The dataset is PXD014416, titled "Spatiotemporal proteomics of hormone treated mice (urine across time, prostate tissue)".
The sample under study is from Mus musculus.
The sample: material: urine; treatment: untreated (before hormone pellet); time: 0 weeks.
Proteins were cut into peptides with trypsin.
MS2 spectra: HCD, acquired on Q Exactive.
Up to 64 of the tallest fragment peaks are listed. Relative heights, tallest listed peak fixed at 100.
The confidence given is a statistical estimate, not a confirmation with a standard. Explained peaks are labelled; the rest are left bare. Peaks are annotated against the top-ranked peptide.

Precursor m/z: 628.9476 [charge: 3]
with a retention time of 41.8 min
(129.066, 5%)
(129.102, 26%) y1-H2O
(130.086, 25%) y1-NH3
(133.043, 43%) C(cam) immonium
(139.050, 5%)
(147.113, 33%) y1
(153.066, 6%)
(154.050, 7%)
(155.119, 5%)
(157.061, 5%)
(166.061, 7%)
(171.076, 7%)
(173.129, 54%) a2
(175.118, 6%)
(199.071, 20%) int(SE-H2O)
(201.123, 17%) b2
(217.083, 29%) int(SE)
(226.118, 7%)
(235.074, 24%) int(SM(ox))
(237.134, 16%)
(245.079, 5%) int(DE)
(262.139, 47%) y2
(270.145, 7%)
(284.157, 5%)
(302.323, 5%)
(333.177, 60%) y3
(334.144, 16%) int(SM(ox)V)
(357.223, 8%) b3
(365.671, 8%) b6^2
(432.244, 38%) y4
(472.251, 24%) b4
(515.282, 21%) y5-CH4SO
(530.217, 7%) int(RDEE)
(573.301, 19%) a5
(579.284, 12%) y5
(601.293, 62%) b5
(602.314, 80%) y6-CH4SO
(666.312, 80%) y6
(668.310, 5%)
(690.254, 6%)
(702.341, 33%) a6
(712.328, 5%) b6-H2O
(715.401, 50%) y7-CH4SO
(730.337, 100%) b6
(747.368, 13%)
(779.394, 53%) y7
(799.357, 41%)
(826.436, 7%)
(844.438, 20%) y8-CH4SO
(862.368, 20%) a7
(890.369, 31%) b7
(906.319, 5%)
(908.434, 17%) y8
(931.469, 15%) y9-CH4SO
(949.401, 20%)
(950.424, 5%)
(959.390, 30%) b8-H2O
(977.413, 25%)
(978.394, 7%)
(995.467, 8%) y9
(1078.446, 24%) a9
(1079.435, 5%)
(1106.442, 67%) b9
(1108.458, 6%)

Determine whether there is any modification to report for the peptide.
Yes. Mods: carbamidomethylation on C7 and oxidation on M12.

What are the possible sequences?
TVRDEEC(cam)SELSM(ox)VADK (99%)

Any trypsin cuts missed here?
Yes; the enzyme missed 1, after R3.

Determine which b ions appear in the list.
b2, b3, b4, b5, b6, b7 and b9.